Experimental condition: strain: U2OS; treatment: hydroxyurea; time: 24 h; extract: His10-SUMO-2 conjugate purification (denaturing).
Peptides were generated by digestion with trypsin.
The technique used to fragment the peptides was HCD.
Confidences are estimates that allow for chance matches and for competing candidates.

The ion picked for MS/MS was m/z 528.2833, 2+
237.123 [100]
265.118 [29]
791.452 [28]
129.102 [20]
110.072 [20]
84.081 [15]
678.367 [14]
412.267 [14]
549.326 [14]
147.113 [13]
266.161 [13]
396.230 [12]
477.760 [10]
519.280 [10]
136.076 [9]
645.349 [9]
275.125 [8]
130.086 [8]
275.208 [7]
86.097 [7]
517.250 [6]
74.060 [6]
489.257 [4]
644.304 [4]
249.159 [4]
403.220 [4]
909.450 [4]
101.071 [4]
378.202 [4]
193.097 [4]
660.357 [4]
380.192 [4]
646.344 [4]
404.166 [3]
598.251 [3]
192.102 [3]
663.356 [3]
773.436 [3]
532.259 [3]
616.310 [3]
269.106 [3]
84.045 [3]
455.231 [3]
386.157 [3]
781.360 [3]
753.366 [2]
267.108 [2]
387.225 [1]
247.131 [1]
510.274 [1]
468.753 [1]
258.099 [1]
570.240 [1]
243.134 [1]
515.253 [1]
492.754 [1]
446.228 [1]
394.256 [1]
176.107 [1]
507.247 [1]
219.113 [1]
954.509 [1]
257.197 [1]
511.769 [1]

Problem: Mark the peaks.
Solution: 147.113 (y1 +K), 275.208 (y2 +K), 412.267 (y3 +H), 549.326 (y4 +H), 678.367 (y5 +E), 791.452 (y6 +L), 396.230 (y6++), 954.509 (y7 +Y), 477.760 (y7++), 265.118 (b2 +TY), 378.202 (b3 +L), 507.247 (b4 +E), 644.304 (b5 +H), 781.360 (b6 +H), 909.450 (b7 +K), 455.231 (b7++), 129.102 (y1-H2O), 130.086 (y1-NH3), 257.197 (y2-H2O), 394.256 (y3-H2O), 660.357 (y5-H2O), 773.436 (y6-H2O), 387.225 (y6-H2O++), 468.753 (y7-H2O++), 446.228 (b7-H2O++), 74.060 (a1), 237.123 (a2), 616.310 (a5), 753.366 (a6), 519.280 (precursor-H2O++), 243.134 (int. LE), 247.131 (int. HH-CO), 266.161 (int. HK), 267.108 (int. EH), 275.125 (int. HH), 380.192 (int. LEH), 386.157 (int. EHH-H2O), 403.220 (int. HHK), 404.166 (int. EHH), 517.250 (int. LEHH), 532.259 (int. EHHK), 84.045 (imm. E-H2O), 84.081 (imm. K-NH3), 86.097 (imm. L/I), 110.072 (imm. H), 136.076 (imm. Y)

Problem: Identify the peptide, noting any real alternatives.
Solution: TYLEHHKK
Est. probability: 99%

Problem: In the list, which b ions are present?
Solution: b2, b3, b4, b5, b6 and b7.

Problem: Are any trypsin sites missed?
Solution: 1 (after K7).

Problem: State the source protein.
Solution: Zinc finger protein 800 (ZNF800, Q2TB10), residues 631 to 638.